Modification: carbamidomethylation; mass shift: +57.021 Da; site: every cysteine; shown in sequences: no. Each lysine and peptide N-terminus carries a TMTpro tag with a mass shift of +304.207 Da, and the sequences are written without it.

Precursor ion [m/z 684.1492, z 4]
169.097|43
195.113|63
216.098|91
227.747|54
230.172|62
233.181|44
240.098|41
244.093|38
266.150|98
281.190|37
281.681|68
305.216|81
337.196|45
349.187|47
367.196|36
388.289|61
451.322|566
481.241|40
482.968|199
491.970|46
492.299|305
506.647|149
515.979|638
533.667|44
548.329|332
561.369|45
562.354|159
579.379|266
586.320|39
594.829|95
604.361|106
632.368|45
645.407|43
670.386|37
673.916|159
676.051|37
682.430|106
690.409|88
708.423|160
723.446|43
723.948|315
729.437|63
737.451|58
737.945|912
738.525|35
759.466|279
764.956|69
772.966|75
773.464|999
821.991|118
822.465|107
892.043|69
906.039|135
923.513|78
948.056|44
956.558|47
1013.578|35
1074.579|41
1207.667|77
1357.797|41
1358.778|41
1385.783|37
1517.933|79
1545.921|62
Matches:
1. RKPPAMGQAPPATNEQK | confident
Mods: only the fixed ones | Precursor error: +3.6 ppm | Matched intensity: 75% | Bonds covered: 10 of 16 | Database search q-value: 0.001 | Protein match: Serine/threonine-protein kinase tousled-like 2 (TLK2, Q86UE8) | Neutral mass: 2732.568 Da | Order not fixed by the main ion series: R1-M6, P11-A12
Peaks accounted for:
- PA internal, 169.097
- PP internal, 195.113
- TN internal, 216.098
- NE internal, 244.093
- PPA internal, 266.150
- y2-NH3²⁺, 281.681
- intact tag, 305.216
- PPAT internal, 367.196
- y1, 451.322
- PPATN internal, 481.241
- b8³⁺, 492.299
- b9³⁺, 515.979
- b10³⁺, 548.329
- y2-H2O, 561.369
- y2-NH3, 562.354
- y2, 579.379
- y8-NH3²⁺, 586.320
- y8²⁺, 594.829
- b12³⁺, 604.361
- b6²⁺, 645.407
- b7²⁺, 673.916
- b14³⁺, 676.051
- y3-H2O, 690.409
- y3, 708.423
- b8-NH3²⁺, 729.437
- b8²⁺, 737.945
- b9-NH3²⁺, 764.956
- b9²⁺, 773.464
- b10²⁺, 821.991
- y4, 822.465
- b12²⁺, 906.039
- y5, 923.513
- b13²⁺, 956.558
- b14²⁺, 1013.578
- y7-NH3, 1074.579
- a9, 1517.933
- b9, 1545.921

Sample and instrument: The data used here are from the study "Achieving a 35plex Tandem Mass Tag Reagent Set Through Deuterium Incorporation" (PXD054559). The sample was obtained from Homo sapiens. Digestion protease: trypsin. MS/MS fragmentation: HCD.